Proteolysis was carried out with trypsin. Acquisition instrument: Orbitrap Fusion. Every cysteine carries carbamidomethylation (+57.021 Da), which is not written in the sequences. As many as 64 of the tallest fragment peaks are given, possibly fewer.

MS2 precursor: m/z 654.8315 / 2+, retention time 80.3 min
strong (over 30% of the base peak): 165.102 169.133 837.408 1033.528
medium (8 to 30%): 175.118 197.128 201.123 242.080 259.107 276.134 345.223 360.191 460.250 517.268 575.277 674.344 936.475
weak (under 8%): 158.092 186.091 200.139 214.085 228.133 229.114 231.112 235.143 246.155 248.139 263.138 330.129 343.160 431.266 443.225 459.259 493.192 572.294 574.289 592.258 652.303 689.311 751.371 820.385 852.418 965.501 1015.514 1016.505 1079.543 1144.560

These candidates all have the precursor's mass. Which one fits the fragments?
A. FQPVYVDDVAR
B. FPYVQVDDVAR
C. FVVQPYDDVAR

FQPVYVDDVAR, candidate A.

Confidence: 0.99
Annotated peaks:
158.092 y1-17
169.133 int(PV-28)
175.118 y1
197.128 int(PV)
235.143 int(VY-28)
246.155 y2
248.139 a2
259.107 b2-17
263.138 int(VY)
276.134 b2
330.129 int(VDD)
345.223 y3
360.191 int(PVY)
443.225 y4-17
459.259 int(PVYV)
460.250 y4
493.192 int(YVDD)
517.268 y9^2+
572.294 y10-18^2+
574.289 int(PVYVD)
575.277 y5
674.344 y6
689.311 int(PVYVDD)
820.385 y7-17
837.408 y7
936.475 y8
1015.514 y9-18
1016.505 y9-17
1033.528 y9
1144.560 y10-17
Likely co-fragmented peptide: DINLTVYQGER (2+), giving b3 343.160, y5 652.303, y6 751.371, y7 852.418, y8 965.501, y9 1079.543